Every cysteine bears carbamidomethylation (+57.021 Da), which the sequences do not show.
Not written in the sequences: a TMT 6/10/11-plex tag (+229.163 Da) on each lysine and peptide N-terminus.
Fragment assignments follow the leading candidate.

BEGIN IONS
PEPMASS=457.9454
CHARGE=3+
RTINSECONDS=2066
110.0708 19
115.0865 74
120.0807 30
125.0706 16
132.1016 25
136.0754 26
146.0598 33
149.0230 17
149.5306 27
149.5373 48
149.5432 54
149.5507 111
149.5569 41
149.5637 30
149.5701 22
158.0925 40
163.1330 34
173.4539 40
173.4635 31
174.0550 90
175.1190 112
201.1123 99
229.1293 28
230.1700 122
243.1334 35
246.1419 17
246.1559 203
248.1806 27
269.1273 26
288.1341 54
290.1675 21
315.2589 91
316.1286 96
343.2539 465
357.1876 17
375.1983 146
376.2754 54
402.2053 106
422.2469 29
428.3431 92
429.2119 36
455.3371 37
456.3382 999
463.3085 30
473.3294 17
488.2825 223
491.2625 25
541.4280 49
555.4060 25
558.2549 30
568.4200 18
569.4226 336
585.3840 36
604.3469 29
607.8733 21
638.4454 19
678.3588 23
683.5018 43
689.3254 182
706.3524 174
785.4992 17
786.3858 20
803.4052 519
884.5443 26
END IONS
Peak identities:
  158.0925 y(1)-NH3
  175.1190 y(1)
  229.1293 y(2)-NH3
  230.1700 tag ion
  243.1334 internal LE
  246.1559 y(2)
  288.1341 internal PW[Dioxidation]-CO
  315.2589 a(1)
  316.1286 internal PW[Dioxidation]
  343.2539 b(1)
  357.1876 y(3)-H2O
  375.1983 y(3)
  402.2053 y(6)²⁺
  428.3431 a(2)
  429.2119 internal LPW[Dioxidation]
  456.3382 b(2)
  488.2825 y(4)
  541.4280 a(3)
  558.2549 internal PW[Dioxidation]LE
  569.4226 b(3)
  689.3254 y(5)-NH3
  706.3524 y(5)
  803.4052 y(6)
  884.5443 b(5)
Assignment: LLLPW[Dioxidation]LEAR, probability 0.90
Theoretical neutral mass: 1370.8125 Da; Precursor error: +1.4 ppm; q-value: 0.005; From protein: Clathrin heavy chain 1 (CLTC, Q00610); Observed mass: 1370.814 Da; Order taken from the database: none

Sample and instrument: Organism(s): Homo sapiens. Proteolysis was carried out with trypsin. Recorded with HCD fragmentation (instrument: Orbitrap Fusion).